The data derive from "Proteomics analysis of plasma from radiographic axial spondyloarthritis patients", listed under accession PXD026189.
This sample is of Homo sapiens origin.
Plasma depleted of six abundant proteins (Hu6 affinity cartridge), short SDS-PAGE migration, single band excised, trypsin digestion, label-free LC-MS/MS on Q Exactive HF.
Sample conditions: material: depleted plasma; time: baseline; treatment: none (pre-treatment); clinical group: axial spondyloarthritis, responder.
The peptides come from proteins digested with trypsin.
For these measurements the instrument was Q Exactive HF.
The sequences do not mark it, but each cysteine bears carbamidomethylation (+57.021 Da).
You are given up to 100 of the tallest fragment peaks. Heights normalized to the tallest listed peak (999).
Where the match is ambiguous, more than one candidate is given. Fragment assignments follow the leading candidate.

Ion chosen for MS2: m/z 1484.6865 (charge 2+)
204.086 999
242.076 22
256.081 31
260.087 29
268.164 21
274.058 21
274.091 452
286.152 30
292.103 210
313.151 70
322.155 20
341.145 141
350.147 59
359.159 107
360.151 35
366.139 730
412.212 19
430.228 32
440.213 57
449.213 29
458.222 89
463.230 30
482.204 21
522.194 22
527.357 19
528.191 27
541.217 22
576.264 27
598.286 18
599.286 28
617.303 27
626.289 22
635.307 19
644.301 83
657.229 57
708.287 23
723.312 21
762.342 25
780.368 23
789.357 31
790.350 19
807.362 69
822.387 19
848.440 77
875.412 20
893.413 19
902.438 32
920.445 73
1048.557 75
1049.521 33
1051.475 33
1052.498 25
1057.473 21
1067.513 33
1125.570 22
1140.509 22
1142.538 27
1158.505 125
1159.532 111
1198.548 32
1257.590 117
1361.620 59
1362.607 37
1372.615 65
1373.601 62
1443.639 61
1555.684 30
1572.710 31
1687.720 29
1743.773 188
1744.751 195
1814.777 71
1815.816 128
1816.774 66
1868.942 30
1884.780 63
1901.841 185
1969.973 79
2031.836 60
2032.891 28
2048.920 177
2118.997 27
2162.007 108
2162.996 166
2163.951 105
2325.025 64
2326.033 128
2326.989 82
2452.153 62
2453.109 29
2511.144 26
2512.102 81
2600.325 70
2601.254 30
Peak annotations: y5 541.217 | y10 1158.505 | y11 1257.590 | y12 1372.615 | y13 1443.639 | y14 1572.710 | y16 1743.773 | y17 1814.777 | y18 1901.841 | y19 2048.920 | y20 2162.007 | y21 2325.025 | y22 2511.144 | b3 260.087 | b4 359.159 | b5 458.222 | b6 644.301 | b7 807.362 | b8 920.445 | b9 1067.513 | y10-H2O 1140.509 | y14-NH3 1555.684 | y18-NH3 1884.780 | y19-NH3 2031.836 | b3-H2O 242.076 | b4-H2O 341.145 | b5-H2O 440.213 | b6-H2O 626.289 | b7-H2O 789.357 | b8-H2O 902.438 | b9-H2O 1049.521 | a5 430.228 | internal SGNT 360.151 | internal WYL 463.230 | y20 isotope 2162.996 | y21 isotope 2326.033
Possible identities:
1. GDSVVWYLFSAGNEADVHGIYFSGNTY | 90%
Chemical formula: C137H186N32O43; Precursor error: +7.8 ppm; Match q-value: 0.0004; From protein: Ceruloplasmin (CP, P00450); Residues: 639-665; Taxon: Homo sapiens; Neutral mass: 2967.358 Da; Peptide ends: one end was not made by the enzyme; Order not shown by the fragments: G1-S3, G12-N13, H18-F22, S23-Y27